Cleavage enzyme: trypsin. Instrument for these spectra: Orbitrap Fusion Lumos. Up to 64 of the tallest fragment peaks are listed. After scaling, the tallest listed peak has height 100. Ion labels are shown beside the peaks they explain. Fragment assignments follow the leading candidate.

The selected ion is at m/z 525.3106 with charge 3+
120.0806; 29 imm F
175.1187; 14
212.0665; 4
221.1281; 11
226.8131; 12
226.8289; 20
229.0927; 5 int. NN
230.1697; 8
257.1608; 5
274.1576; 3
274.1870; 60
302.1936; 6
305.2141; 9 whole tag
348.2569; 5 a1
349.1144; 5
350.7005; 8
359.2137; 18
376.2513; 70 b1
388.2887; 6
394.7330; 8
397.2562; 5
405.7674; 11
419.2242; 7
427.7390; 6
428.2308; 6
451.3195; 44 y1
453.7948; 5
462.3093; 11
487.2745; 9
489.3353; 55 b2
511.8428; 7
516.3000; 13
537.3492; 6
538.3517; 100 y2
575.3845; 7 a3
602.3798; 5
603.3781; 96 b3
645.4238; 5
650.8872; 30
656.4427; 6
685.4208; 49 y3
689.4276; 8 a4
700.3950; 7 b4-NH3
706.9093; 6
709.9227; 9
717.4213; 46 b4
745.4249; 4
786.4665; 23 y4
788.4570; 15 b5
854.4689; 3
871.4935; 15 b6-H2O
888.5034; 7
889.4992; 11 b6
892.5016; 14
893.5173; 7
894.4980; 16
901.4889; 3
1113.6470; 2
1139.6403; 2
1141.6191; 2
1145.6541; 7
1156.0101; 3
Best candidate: [+304.2071]-ALNNATFSK[+304.2071]
Probability: 99%
PTMs: a TMTpro tag on the N-terminus and a TMTpro tag on K9; Molecular formula: C58[13C]14H118N14[15N]4O20; Precursor error: -1.3 ppm; Share of listed intensity explained: 59%; Bonds covered: 8 of 8; Measured neutral mass: 1572.910 Da